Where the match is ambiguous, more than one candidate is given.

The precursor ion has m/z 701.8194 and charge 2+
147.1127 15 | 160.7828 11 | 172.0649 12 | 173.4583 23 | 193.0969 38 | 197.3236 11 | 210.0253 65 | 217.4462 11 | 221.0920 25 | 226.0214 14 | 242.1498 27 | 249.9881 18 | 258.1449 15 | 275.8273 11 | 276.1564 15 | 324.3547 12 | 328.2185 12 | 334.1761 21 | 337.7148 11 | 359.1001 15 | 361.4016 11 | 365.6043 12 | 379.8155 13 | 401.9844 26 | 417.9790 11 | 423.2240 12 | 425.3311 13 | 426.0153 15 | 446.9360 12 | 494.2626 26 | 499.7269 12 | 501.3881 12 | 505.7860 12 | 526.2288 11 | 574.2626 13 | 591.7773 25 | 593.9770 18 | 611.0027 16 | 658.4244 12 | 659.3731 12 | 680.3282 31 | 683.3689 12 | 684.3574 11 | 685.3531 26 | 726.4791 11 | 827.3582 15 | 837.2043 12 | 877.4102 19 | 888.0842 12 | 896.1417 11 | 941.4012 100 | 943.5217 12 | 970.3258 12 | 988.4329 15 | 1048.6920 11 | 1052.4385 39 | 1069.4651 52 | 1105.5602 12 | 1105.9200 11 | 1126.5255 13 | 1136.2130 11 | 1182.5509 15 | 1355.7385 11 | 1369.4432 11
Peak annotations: y1 = 147.1127, y2 = 276.1564, y3 = 423.2240, y4 = 494.2626, y6 = 680.3282, y7 = 827.3582, y8 = 941.4012, y9 = 1069.4651, y10 = 1182.5509, y10(2+) = 591.7773, b2 = 221.0920, b3 = 334.1761, y2-H2O = 258.1449, y8-CH4SO = 877.4102, y9-NH3 = 1052.4385, y9-H2O(2+) = 526.2288, a2 = 193.0969
Sequence: GYIQNM(+15.99)GEAFEK
How sure: 99%
Alternative assignments: none close
Chemical formula: C61H91N15O21S
Theoretical neutral mass: 1401.6235 Da
Error: +0.6 ppm
Cleavages seen: 9 of 11
Protein: PHP domain N-terminal region family protein (cbdbA1704, A0A916KNQ5)
Taxon: Dehalococcoides mccartyi
Precursor neutral mass: 1401.624 Da
Order not fixed by the main ion series: G1-Y2, G7-E8

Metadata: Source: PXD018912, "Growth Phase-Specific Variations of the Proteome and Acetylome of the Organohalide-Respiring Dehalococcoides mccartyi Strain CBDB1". The sample material stems from Dehalococcoides mccartyi CBDB1. Recorded for this sample: strain: CBDB1; material: cells; medium: carbonate-buffered synthetic medium with acetate, hydrogen and 1,2,3-trichlorobenzene. enzyme=trypsin.